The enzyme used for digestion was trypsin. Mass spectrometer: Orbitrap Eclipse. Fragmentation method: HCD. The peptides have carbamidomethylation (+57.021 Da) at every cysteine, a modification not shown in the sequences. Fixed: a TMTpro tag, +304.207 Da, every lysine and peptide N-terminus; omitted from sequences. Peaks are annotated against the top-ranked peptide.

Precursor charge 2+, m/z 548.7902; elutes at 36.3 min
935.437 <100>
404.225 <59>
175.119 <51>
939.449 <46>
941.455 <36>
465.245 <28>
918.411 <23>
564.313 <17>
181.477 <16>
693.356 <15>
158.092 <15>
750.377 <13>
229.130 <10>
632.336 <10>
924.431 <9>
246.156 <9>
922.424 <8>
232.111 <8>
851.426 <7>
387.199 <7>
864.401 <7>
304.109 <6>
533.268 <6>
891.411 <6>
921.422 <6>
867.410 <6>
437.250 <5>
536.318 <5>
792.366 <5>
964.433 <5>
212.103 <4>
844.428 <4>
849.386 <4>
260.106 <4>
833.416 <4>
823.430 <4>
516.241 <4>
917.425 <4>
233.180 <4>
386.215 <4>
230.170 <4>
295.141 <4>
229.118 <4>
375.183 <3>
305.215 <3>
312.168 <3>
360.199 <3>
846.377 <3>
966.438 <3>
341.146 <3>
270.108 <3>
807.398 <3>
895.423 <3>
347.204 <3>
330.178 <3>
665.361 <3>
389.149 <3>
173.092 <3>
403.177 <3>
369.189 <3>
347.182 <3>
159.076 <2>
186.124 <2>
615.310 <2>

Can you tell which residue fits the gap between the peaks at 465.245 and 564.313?
gap=99.068; residue=valine (V); residue mass=99.068

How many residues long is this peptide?
The peptide has 7 residues.

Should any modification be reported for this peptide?
None.

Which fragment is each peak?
[(175.12, "y1"), (246.16, "y2"), (347.20, "y3"), (404.23, "y4"), (533.27, "y5"), (632.34, "y6"), (465.25, "b1"), (564.31, "b2"), (693.36, "b3"), (750.38, "b4"), (851.43, "b5"), (158.09, "y1-17"), (229.13, "y2-17"), (330.18, "y3-17"), (386.22, "y4-18"), (387.20, "y4-17"), (516.24, "y5-17"), (615.31, "y6-17"), (833.42, "b5-18"), (437.25, "a1"), (536.32, "a2"), (665.36, "a3"), (823.43, "a5"), (159.08, "internal-GT"), (173.09, "internal-TA"), (229.12, "internal-VE"), (305.22, "tag ion")]

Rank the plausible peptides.
  CVEGTAR 99%

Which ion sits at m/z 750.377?
The ion at m/z 750.377 is b4, corresponding to the first 4 residues (CVEG), charge 1+.